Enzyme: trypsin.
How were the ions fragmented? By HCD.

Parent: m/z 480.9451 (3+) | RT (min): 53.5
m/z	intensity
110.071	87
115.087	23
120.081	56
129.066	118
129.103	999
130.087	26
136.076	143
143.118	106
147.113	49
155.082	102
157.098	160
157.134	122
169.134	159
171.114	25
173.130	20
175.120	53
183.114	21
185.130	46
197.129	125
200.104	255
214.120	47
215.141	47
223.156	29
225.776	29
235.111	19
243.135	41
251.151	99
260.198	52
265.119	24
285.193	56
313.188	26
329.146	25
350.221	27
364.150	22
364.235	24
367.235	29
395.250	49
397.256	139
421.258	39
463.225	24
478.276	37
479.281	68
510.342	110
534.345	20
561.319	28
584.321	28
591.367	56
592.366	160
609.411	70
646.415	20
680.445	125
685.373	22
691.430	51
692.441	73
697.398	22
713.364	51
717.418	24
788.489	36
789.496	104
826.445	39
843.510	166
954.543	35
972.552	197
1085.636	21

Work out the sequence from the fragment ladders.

The neutral mass calculated from the precursor m/z 480.9451 and charge 3+ is 1439.813 Da.

Starting from water plus a proton (19.018), the y series reads from the C-terminus:
y1 147.113: +128.095 = K
y2 260.198: +113.085 = L/I
y3 397.256: +137.058 = H
y4 510.342: +113.086 = L/I
y5 609.411: +99.069 = V
y6 680.445: +71.034 = A
y7 843.510: +163.065 = Y
y8 972.552: +129.042 = E
y9 1085.636: +113.084 = L/I
Delta (MH+ - last y): 355.18 = an unassigned stretch

b ladder from the N-terminus, baseline proton = 1.007:
b? 157.098: +156.091 = a gap, perhaps R, or G + V
b? 214.120: +57.022 = G

Joining the ladders at b 214.120 and y 1085.636: 142.07 = tentatively A + A

What the steps support is <gap 156.091>G<gap 142.07>LEYAVLHLK; they leave the rest open. L = Leu or Ile.

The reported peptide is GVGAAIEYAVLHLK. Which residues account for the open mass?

The gap of 156.091 is GV, calculated 156.090.
The gap of 142.07 is AA, calculated 142.074.
Calculated mass 1439.814 Da; observed 1439.813 Da.

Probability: 99%
Annotation:
y1	147.11
y2	260.20
y3	397.26
y4	510.34
y5	609.41
y6	680.45
y7	843.51
y8	972.55
y9	1085.64
b2	157.10
b3	214.12
y1-NH3	130.09
y8-H2O	954.54
a2	129.10
int. GA	129.07
int. AV-CO	143.12
int. AI-CO	157.13
int. AV	171.11
int. AI	185.13
int. GAA	200.10
int. IE-CO	215.14
int. LH-CO	223.16
int. YA	235.11
int. IE	243.14
int. LH	251.15
int. GAAI	313.19
int. VLH	350.22
int. EYA	364.15
int. LHL	364.24
int. AVLH	421.26
imm H	110.07
imm Y	136.08